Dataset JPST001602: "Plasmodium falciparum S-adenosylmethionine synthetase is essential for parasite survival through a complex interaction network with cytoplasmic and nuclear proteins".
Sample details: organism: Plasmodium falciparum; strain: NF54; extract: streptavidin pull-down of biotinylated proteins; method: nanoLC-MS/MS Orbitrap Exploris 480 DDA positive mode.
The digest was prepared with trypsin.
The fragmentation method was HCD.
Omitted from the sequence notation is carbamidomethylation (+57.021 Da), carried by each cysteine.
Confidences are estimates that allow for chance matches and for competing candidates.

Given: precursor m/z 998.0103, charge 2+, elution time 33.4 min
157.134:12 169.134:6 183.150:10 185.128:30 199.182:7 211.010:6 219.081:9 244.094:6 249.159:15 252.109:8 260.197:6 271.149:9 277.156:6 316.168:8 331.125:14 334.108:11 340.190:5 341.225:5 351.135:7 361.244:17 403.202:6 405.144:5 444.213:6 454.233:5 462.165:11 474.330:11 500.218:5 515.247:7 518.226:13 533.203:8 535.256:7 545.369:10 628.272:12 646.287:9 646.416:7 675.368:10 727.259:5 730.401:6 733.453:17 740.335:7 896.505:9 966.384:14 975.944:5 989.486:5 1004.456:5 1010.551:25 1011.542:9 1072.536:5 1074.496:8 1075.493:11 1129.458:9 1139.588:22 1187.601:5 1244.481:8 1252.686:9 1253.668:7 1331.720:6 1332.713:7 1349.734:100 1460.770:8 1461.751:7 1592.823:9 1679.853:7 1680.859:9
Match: IAMSDQPIENYSTALTIK - secure, 99%
PTMs: none
Molecular formula: C87H143N21O30S
Share of listed intensity explained: 69%
Order not fixed by the main ion series: I1-A2, I17-K18
Identified fragments:
157.134	a2
185.128	b2
219.081	int MS
244.094	int DQ
260.197	y2
316.168	b3
331.125	int SDQ
334.108	int MSD
340.190	int PIE
361.244	y3
403.202	b4
405.144	int AMSD
454.233	int DQPI
462.165	int MSDQ
474.330	y4
500.218	b5-H2O
518.226	b5
545.369	y5
628.272	b6-H2O
646.287	b6
646.416	y6
675.368	y12²⁺
730.401	y13-H2O²⁺
733.453	y7
896.505	y8
989.486	parent-NH3²⁺
1010.551	y9
1139.588	y10
1252.686	y11
1331.720	y12-H2O
1332.713	y12-NH3
1349.734	y12
1460.770	y13-NH3
1592.823	y14
1679.853	y15
1680.859	y15 isotope